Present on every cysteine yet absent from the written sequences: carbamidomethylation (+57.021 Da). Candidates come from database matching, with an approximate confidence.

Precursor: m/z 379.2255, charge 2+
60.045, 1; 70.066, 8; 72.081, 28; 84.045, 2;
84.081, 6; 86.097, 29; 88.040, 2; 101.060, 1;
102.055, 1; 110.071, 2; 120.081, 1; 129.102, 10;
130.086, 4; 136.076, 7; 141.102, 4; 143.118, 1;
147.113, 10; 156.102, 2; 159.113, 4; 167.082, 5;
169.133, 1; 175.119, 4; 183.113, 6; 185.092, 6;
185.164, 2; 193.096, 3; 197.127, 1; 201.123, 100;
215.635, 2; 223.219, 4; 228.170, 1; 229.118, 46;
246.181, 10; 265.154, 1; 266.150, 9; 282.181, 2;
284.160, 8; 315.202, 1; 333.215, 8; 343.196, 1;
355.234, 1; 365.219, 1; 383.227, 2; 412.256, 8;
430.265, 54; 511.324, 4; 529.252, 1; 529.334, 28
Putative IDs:
* DLVPSVK (99%)
Modifications: none
Formula: C34H60N8O11
Mass error: -2.3 ppm
Cleavages seen: 5 of 6
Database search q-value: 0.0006
Source protein: 2,3-bisphosphoglycerate-independent phosphoglycerate mutase (BJF96_g4189, A0A2J8C680)
Residues: 366-372
Protein's organism: Verticillium dahliae
Observed mass: 756.436 Da
Order not fixed by the main ion series: D1-L2
Fragment annotation: 147.11 is y1, 246.18 is y2, 333.22 is y3, 430.27 is y4, 215.64 is y4²⁺, 529.33 is y5, 229.12 is b2, 129.10 is y1-H2O, 130.09 is y1-NH3, 228.17 is y2-H2O, 315.20 is y3-H2O, 412.26 is y4-H2O, 511.32 is y5-H2O, 88.04 is a1, 201.12 is a2, 167.08 is internal PS-H2O, 169.13 is internal VP-CO, 185.09 is internal PS, 197.13 is internal VP, 266.15 is internal VPS-H2O, 284.16 is internal VPS, 383.23 is internal VPSV, 60.05 is imm S, 70.07 is imm P, 72.08 is imm V, 84.08 is imm K-NH3, 86.10 is imm L/I

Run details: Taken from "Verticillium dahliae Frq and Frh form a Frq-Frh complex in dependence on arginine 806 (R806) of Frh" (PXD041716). Organism: Verticillium dahliae JR2. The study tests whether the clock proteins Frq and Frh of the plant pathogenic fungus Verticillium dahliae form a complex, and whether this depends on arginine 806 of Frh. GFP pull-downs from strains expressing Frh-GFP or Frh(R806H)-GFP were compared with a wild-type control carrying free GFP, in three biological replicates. Sample details: strain: JR2; material: mycelium; medium: simulated xylem medium; time: 2 days; extract: GFP pull-down eluate. Digestion was done with trypsin. Instrument: Q Exactive HF. Where isotope peaks gave a fragment's charge, it was converted to its singly charged m/z.